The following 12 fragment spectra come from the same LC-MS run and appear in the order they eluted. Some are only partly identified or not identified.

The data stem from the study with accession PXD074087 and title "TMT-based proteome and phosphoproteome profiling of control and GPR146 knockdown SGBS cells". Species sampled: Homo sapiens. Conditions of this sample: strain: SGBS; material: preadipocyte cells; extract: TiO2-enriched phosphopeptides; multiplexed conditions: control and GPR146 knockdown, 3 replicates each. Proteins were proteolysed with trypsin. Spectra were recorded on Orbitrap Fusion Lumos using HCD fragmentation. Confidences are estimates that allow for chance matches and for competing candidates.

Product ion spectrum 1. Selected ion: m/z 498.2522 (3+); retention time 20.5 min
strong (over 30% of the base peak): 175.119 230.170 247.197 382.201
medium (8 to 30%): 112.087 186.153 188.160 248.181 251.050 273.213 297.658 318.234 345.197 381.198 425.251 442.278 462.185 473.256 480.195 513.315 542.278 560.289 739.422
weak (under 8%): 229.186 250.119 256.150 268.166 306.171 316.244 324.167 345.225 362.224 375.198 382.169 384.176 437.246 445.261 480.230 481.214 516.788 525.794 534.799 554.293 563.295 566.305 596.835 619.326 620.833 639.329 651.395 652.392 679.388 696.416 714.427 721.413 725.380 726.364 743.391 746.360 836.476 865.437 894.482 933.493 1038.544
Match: (tmt)-DQS(ph)PSRAPGLR, 95%
Molecular formula: C56[13C]4H103N19[15N]O22P | Backbone bonds with an ion: 6 of 10
Peak identities: 175.12 (y1); 345.23 (y3); 442.28 (y4); 513.32 (y5); 345.20 (b1); 473.26 (b2); 425.25 (y4-17); 652.39 (y6-17); 739.42 (y7-17); 836.48 (y8-17); 525.79 (y10-98^2); 542.28 (b3-98); 639.33 (b4-98); 726.36 (b5-98); 554.29 (b9-98^2); 445.26 (a2); 268.17 (internal-PGL); 566.31 (internal-PSRAPG); 112.09 (imm. R-17); 230.17 (whole tag)

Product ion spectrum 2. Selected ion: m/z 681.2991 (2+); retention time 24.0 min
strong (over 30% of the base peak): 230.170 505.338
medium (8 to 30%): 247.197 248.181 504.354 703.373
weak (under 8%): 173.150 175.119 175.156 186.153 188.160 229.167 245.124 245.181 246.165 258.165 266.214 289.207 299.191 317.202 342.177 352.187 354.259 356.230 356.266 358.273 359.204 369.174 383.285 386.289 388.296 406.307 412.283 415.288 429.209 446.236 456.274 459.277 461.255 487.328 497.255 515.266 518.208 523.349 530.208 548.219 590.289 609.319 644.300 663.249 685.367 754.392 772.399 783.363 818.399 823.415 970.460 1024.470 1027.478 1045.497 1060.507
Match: (tmt)-S(ph)M(ox)DLGSSPSR, 90%
Molecular formula: C48[13C]4H90N14[15N]O23PS | Backbone bonds with an ion: 6 of 9
Peak identities: 175.12 (y1); 359.20 (y3); 446.24 (y4); 590.29 (y6); 703.37 (y7); 352.19 (y7^2); 818.40 (y8); 245.12 (y2-17); 342.18 (y3-17); 429.21 (y4-17); 685.37 (y7-18); 369.17 (a1); 230.17 (whole tag)

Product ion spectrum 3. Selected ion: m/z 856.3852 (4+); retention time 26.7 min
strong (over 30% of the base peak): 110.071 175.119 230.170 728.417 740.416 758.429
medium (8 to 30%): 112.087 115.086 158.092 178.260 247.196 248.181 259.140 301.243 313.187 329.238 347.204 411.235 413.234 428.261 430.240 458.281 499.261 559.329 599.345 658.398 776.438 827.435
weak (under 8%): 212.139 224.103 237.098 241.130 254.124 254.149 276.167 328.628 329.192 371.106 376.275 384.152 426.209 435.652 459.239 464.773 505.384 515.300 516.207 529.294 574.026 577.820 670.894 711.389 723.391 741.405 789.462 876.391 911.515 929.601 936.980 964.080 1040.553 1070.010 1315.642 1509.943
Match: (tmt)-VETVNREPLTM(ox)HSDREDDTASVS(ph)T(ph)ATR, 25%; (tmt)-VETVNREPLTM(ox)HS(ph)DREDDTASVST(ph)ATR, 15%; (tmt)-VETVNREPLTM(ox)HSDREDDTAS(ph)VST(ph)ATR, 15%; (tmt)-VETVNREPLTM(ox)HSDREDDT(ph)ASVST(ph)ATR, 10%; other, 35%
Too few site-determining ions to place the modification firmly.
Peak identities under the best match: 175.12 (y1); 276.17 (y2); 347.20 (y3); 329.24 (b1); 458.28 (b2); 559.33 (b3); 658.40 (b4); 464.77 (b6^2); 529.29 (b7^2); 577.82 (b8^2); 158.09 (y1-17); 259.14 (y2-17); 329.19 (y3-18); 430.24 (y4-98); 911.52 (b6-17); 1040.55 (b7-17); 301.24 (a1); 499.26 (internal-VNRE); 516.21 (internal-DRED); 110.07 (imm. H); 112.09 (imm. R-17); 230.17 (whole tag)

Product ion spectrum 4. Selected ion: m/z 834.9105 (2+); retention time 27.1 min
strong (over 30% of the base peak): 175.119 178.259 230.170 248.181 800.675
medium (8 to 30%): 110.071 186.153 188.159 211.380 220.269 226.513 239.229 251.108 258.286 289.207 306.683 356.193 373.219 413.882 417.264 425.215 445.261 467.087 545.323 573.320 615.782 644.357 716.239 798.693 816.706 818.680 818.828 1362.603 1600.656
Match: (tmt)-SGAQASSTPLS(ph)PTR, 35%; (tmt)-SGAQASST(ph)PLSPTR, 20%; (tmt)-SGAQASS(ph)TPLSPTR, 20%; (tmt)-SGAQAS(ph)STPLSPTR, 15%
Too few site-determining ions to place the modification firmly.
Peak identities under the best match: 175.12 (y1); 373.22 (y3); 445.26 (b3); 573.32 (b4); 644.36 (b5); 356.19 (y3-17); 289.21 (a1); 417.26 (a3); 545.32 (a4); 230.17 (whole tag)

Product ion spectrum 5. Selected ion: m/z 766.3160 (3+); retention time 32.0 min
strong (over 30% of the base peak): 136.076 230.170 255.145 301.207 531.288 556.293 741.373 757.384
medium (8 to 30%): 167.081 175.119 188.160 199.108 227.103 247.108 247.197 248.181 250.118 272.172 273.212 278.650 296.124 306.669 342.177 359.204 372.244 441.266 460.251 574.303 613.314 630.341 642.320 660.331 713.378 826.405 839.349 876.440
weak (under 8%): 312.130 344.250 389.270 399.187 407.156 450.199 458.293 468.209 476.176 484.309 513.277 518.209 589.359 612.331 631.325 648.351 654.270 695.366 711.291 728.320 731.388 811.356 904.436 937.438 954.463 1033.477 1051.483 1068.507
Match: (tmt)-AAS(ph)DGQYENQS(ph)PEATSPR, 99%
Molecular formula: C85[13C]4H140N25[15N]O41P2 | Backbone bonds with an ion: 12 of 17
Peak identities: 175.12 (y1); 272.17 (y2); 359.20 (y3); 460.25 (y4); 531.29 (y5); 660.33 (y6); 757.38 (y7); 301.21 (b1); 372.24 (b2); 654.27 (b4); 711.29 (b5); 839.35 (b6); 255.15 (y2-17); 342.18 (y3-17); 513.28 (y5-18); 642.32 (y6-18); 826.41 (y8-98); 954.46 (y9-98); 518.21 (y9-17^2); 1068.51 (y10-98); 441.27 (b3-98); 556.29 (b4-98); 613.31 (b5-98); 741.37 (b6-98); 904.44 (b7-98); 1033.48 (b8-98); 273.21 (a1); 344.25 (a2); 811.36 (a6); 199.11 (internal-PE-28); 227.10 (internal-PE); 399.19 (internal-PEAT); 407.16 (internal-YEN); 136.08 (imm. Y); 230.17 (whole tag)

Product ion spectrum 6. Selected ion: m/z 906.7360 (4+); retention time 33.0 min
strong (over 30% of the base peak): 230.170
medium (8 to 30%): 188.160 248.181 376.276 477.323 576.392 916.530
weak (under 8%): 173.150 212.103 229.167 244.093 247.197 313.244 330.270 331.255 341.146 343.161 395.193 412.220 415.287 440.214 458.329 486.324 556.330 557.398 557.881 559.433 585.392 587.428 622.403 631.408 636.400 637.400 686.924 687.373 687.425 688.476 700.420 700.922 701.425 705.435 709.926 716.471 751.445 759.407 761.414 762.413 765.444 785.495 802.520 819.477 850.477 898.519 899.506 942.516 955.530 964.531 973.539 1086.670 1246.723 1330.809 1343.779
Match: (tmt)-K(tmt)ES(ph)K(tmt)EEETS(ph)IDVAGK(tmt)PNEVTK(tmt), 65%; (tmt)-K(tmt)ES(ph)K(tmt)EEET(ph)SIDVAGK(tmt)PNEVTK(tmt), 35%
Too few site-determining ions to place the modification firmly.
Peak identities under the best match: 376.28 (y1); 477.32 (y2); 576.39 (y3); 705.44 (y4); 819.48 (y5); 916.53 (y6); 637.40 (y7^2); 1330.81 (y8); 701.43 (y9^2); 587.43 (b1); 716.47 (b2); 687.43 (y4-18); 898.52 (y6-18); 899.51 (y6-17); 785.50 (b3-98); 636.40 (b5-98^2); 700.92 (b6-98^2); 765.44 (b7-98^2); 559.43 (a1); 688.48 (a2); 341.15 (internal-PNE); 343.16 (internal-NEV); 440.21 (internal-PNEV); 486.32 (internal-AGK(tmt)); 585.39 (internal-VAGK(tmt)); 230.17 (whole tag)

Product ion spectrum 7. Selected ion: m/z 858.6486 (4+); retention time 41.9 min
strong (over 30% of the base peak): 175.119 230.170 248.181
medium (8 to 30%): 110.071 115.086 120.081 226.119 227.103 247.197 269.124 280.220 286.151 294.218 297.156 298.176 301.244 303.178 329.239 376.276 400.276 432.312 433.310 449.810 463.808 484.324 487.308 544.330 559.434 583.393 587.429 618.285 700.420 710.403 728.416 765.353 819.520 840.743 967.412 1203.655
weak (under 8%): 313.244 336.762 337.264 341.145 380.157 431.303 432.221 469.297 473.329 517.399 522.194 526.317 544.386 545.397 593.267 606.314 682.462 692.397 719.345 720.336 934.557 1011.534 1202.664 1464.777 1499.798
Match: (tmt)-K(tmt)LPEPLSWRS(ph)DEEDEDSDFGEEQR, 50%; (tmt)-K(tmt)LPEPLS(ph)WRSDEEDEDSDFGEEQR, 35%
Too few site-determining ions to place the modification firmly.
Peak identities under the best match: 175.12 (y1); 303.18 (y2); 432.22 (y3); 618.29 (y5); 765.35 (y6); 967.41 (y8); 587.43 (b1); 294.22 (b1^2); 463.81 (b4^2); 286.15 (y2-17); 559.43 (a1); 298.18 (internal-PLS); 120.08 (imm. F); 230.17 (whole tag)

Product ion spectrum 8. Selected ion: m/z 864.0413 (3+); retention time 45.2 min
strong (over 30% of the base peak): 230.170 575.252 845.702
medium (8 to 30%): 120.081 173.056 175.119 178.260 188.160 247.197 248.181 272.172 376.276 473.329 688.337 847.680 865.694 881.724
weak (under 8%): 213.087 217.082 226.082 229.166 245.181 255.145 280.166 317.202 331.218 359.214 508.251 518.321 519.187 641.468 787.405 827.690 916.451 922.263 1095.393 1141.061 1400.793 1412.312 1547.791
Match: (tmt)-DDDLVEFSDLES(ph)EDDERPR, 45%; (tmt)-DDDLVEFS(ph)DLESEDDERPR, 45%
Too few site-determining ions to place the modification firmly.
Peak identities under the best match: 175.12 (y1); 272.17 (y2); 575.25 (b3); 688.34 (b4); 787.41 (b5); 916.45 (b6); 255.15 (y2-17); 317.20 (a1); 120.08 (imm. F); 230.17 (whole tag)

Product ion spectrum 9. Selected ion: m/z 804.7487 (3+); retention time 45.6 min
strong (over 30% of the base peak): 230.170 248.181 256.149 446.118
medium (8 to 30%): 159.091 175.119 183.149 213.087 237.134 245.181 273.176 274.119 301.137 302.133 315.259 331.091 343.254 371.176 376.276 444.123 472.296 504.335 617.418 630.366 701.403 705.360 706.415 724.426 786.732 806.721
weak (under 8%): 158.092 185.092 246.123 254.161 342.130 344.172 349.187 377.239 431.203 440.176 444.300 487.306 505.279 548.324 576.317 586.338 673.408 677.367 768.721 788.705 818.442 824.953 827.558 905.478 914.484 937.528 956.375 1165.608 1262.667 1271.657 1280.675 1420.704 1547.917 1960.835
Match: (tmt)-TSSAELSTS(ph)APDEPLLQK(tmt), 55%; (tmt)-TSSAELST(ph)SAPDEPLLQK(tmt), 30%; other, 15%
Too few site-determining ions to place the modification firmly.
Peak identities under the best match: 376.28 (y1); 504.34 (y2); 617.42 (y3); 827.56 (y5); 505.28 (b3); 576.32 (b4); 705.36 (b5); 818.44 (b6); 905.48 (b7); 487.31 (y2-17); 548.32 (a4); 677.37 (a5); 230.17 (whole tag)

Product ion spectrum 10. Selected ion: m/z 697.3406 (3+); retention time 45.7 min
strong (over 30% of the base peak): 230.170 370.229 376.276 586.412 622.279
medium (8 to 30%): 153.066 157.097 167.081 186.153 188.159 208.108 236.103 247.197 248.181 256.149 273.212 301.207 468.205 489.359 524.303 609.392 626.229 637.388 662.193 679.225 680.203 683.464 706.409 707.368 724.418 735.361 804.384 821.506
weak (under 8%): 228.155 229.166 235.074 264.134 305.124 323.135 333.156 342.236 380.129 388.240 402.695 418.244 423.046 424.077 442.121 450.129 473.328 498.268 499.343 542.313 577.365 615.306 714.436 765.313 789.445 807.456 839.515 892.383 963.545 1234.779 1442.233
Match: (tmt)-AS(ph)PGLSM(ox)PSSS(ph)PPIK(tmt), 65%; (tmt)-AS(ph)PGLSM(ox)PSS(ph)SPPIK(tmt), 15%; (tmt)-AS(ph)PGLSM(ox)PS(ph)SSPPIK(tmt), 10%; (tmt)-AS(ph)PGLS(ph)M(ox)PSSSPPIK(tmt), 5%
Too few site-determining ions to place the modification firmly.
Peak identities under the best match: 376.28 (y1); 489.36 (y2); 586.41 (y3); 683.46 (y4); 342.24 (y4^2); 301.21 (b1); 468.21 (b2); 622.28 (b4); 735.36 (b5); 839.52 (y6-98); 370.23 (b2-98); 524.30 (b4-98); 637.39 (b5-98); 724.42 (b6-98); 804.38 (b6-18); 273.21 (a1); 707.37 (a5); 235.07 (internal-SM(ox)); 230.17 (whole tag)

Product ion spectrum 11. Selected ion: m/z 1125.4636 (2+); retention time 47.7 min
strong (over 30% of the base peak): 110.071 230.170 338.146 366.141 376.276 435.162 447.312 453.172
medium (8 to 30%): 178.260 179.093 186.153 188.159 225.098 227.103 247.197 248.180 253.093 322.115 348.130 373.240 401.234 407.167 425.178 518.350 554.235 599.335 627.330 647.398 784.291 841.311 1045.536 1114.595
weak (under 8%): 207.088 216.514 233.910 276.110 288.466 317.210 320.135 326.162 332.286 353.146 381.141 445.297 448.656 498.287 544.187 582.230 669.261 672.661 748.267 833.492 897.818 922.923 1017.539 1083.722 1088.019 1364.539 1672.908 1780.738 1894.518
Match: (ac)-ADHSFS(ph)DGVPS(ph)DSVEAAK(tmt), 90%
Molecular formula: C86[13C]4H139N22[15N]O40P2 | Backbone bonds with an ion: 7 of 17
Peak identities: 376.28 (y1); 447.31 (y2); 518.35 (y3); 647.40 (y4); 833.49 (y6); 366.14 (b3); 453.17 (b4); 1017.54 (y8-98); 1114.60 (y9-98); 1780.74 (y14-17); 348.13 (b3-18); 435.16 (b4-18); 582.23 (b5-18); 669.26 (b6-98); 784.29 (b7-98); 841.31 (b8-98); 338.15 (a3); 425.18 (a4); 207.09 (internal-HS-18); 225.10 (internal-HS); 253.09 (internal-DH); 110.07 (imm. H); 230.17 (whole tag)

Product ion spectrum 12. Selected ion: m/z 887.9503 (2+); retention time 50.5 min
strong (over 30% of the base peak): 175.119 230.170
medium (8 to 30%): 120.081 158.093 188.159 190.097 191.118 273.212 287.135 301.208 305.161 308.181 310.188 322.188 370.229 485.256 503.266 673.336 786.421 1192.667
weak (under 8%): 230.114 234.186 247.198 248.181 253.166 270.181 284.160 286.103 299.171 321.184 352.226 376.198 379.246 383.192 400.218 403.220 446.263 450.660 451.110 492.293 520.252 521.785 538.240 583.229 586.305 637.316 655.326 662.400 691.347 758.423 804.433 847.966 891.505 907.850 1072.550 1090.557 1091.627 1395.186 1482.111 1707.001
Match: (tmt)-AS(ph)DTSLTQGIVAFR, 98%
Molecular formula: C71[13C]4H125N19[15N]O27P | Backbone bonds with an ion: 8 of 13
Peak identities: 175.12 (y1); 322.19 (y2); 492.29 (y4); 662.40 (y6); 891.51 (y8); 1091.63 (y10); 1192.67 (y11); 301.21 (b1); 583.23 (b3); 158.09 (y1-17); 305.16 (y2-17); 376.20 (y3-17); 370.23 (b2-98); 485.26 (b3-98); 586.31 (b4-98); 673.34 (b5-98); 786.42 (b6-98); 1072.55 (b9-98); 273.21 (a1); 230.11 (internal-TQ); 270.18 (internal-GIV); 287.14 (internal-TQG); 299.17 (internal-QGI); 400.22 (internal-LTQG); 403.22 (internal-TSLT); 120.08 (imm. F); 230.17 (whole tag)